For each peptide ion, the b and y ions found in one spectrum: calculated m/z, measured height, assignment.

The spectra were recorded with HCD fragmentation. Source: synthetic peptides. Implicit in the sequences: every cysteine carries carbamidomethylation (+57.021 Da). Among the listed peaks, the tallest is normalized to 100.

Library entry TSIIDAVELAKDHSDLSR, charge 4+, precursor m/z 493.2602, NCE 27
175.119 | 2 "y1"
189.087 | 29 "b2"
262.151 | 1 "y2"
289.151 | 1 "y5^2"
302.171 | 5 "b3"
343.509 | 1 "y9^3"
357.680 | 2 "y6^2"
375.235 | 7 "y3"
381.204 | 3 "y10^3"
415.194 | 4 "y7^2"
415.255 | 1 "b4"
424.218 | 2 "y11^3"
457.241 | 7 "y12^3"
479.241 | 7 "y8^2"
480.920 | 11 "y13^3"
490.262 | 4 "y4"
494.260 | 1 "b14^3"
514.760 | 22 "y9^2"
519.262 | 38 "y14^3"
530.282 | 1 "b5"
556.957 | 68 "y15^3"
571.302 | 27 "y10^2"
577.294 | 8 "y5"
594.651 | 36 "y16^3"
599.307 | 1 "b17^3"
601.319 | 3 "b6"
623.662 | 13 "y17^3"
635.823 | 53 "y11^2"
685.357 | 23 "y12^2"
700.388 | 1 "b7"
714.353 | 5 "y6"
720.876 | 30 "y13^2"
778.389 | 100 "y14^2"
829.380 | 5 "y7"
834.931 | 32 "y15^2"
957.475 | 3 "y8"
1028.512 | 2 "y9"
1141.596 | 1 "y10"
1270.639 | 1 "y11"

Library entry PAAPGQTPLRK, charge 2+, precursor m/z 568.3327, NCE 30
147.113 | 3 "y1"
169.097 | 50 "b2"
240.134 | 59 "b3"
303.214 | 1 "y2"
337.187 | 2 "b4"
394.208 | 1 "b5"
400.243 | 2 "y7^2"
448.769 | 51 "y8^2"
484.288 | 40 "y9^2"
495.280 | 2 "b10^2"
513.351 | 10 "y4"
519.806 | 5 "y10^2"
522.267 | 2 "b6"
614.398 | 8 "y5"
623.315 | 1 "b7"
742.457 | 3 "y6"
799.478 | 10 "y7"
896.531 | 100 "y8"
967.568 | 18 "y9"
1038.605 | 11 "y10"

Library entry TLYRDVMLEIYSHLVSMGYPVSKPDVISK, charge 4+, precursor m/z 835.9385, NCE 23
147.113 | 13 "y1"
215.139 | 5 "b2"
234.145 | 21 "y2"
437.256 | 7 "y8^2"
446.297 | 13 "y4"
496.765 | 4 "b8^2"
535.316 | 100 "y10^2"
561.287 | 10 "b9^2"
616.848 | 8 "y11^2"
617.829 | 11 "b10^2"
619.669 | 8 "y17^3"
645.359 | 5 "y12^2"
648.680 | 6 "y18^3"
658.377 | 34 "y6"
703.035 | 8 "y19^3"
703.688 | 9 "b18^3"
740.729 | 12 "y20^3"
748.399 | 3 "b6"
754.395 | 14 "y14^2"
786.472 | 9 "y7"
790.394 | 8 "b20^3"
803.929 | 33 "y15^2"
811.406 | 22 "b13^2"
860.471 | 20 "y16^2"
867.948 | 41 "b14^2"
873.504 | 39 "y8"
879.439 | 6 "b7"
917.482 | 34 "b15^2"
929.001 | 14 "y17^2"
960.998 | 12 "b16^2"
965.819 | 6 "b25^3"
972.517 | 8 "y18^2"
972.572 | 6 "y9"
992.523 | 7 "b8"
1042.872 | 5 "y27^3"
1054.048 | 12 "y19^2"
1055.029 | 58 "b18^2"
1065.547 | 6 "b28^3"
1069.625 | 38 "y10"
1110.590 | 4 "y20^2"
1121.566 | 15 "b9"
1136.561 | 65 "b19^2"
1234.621 | 17 "b21^2"
1234.650 | 17 "b10"
1397.713 | 5 "b11"
1484.745 | 4 "b12"

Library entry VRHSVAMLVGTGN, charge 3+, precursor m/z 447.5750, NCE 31
133.061 | 86 "y1"
190.082 | 40 "y2"
197.121 | 2 "b3^2"
240.638 | 7 "b4^2"
256.177 | 2 "b2"
290.172 | 15 "b5^2"
291.130 | 6 "y3"
325.690 | 52 "b6^2"
348.151 | 7 "y4"
391.211 | 99 "b7^2"
393.236 | 6 "b3"
447.220 | 10 "y5"
447.753 | 100 "b8^2"
480.268 | 12 "b4"
497.287 | 18 "b9^2"
525.797 | 15 "b10^2"
579.336 | 9 "b5"
650.373 | 35 "b6"
781.414 | 76 "b7"
894.498 | 47 "b8"
993.566 | 8 "b9"
1050.588 | 5 "b10"